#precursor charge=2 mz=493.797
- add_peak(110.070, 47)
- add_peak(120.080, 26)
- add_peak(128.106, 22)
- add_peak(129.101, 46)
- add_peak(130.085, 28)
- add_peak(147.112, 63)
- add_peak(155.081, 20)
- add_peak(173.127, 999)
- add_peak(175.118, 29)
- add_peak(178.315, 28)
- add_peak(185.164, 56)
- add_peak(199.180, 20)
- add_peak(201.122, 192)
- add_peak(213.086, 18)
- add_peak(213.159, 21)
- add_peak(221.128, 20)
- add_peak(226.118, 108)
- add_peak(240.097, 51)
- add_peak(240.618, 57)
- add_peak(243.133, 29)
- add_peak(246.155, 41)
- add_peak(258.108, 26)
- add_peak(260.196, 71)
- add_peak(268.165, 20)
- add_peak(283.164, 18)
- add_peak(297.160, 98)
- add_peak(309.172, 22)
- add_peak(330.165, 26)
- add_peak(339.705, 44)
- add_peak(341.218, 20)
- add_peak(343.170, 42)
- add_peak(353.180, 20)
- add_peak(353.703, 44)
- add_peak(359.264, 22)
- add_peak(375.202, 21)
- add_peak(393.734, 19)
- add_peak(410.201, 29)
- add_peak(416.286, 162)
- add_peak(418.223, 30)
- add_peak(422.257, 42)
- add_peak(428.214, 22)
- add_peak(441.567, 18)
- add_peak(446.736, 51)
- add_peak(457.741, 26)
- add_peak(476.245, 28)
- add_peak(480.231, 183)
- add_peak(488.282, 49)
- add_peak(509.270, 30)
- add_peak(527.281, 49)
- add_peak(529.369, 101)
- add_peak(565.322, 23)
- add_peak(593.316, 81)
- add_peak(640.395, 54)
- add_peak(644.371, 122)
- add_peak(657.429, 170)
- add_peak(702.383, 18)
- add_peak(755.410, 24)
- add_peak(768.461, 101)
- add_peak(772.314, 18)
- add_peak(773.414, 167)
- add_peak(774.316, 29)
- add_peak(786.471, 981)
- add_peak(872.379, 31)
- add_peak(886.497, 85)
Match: SIEQLGVIK - 99%
Modified residues: none | Monoisotopic mass: 985.5808 Da | Matched intensity: 63% | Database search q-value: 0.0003 | Neutral mass: 985.579 Da | Order not fixed by the main ion series: S1-I2
Annotated peaks: {"y(1)-H2O": 129.101, "y(1)-NH3": 130.085, "y(1)": 147.112, "a(2)": 173.127, "internal VI-CO": 185.164, "b(2)": 201.122, "internal VI": 213.159, "internal EQ-H2O": 240.097, "internal IE": 243.133, "internal EQ": 258.108, "y(2)": 260.196, "b(3)": 330.165, "y(3)": 359.264, "y(7) 2+": 393.734, "y(4)": 416.286, "internal EQLG": 428.214, "y(5)": 529.369, "y(6)-NH3": 640.395, "y(6)": 657.429, "y(7)-H2O": 768.461, "y(7)": 786.471}

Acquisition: Organisms in this study: Yarrowia lipolytica and Rhodotorula toruloides. The sample: strain: IFO0880; material: cells; method: label-free data-dependent acquisition, Orbitrap Fusion Lumos. enzyme=trypsin. Tandem mass spectra were obtained by HCD.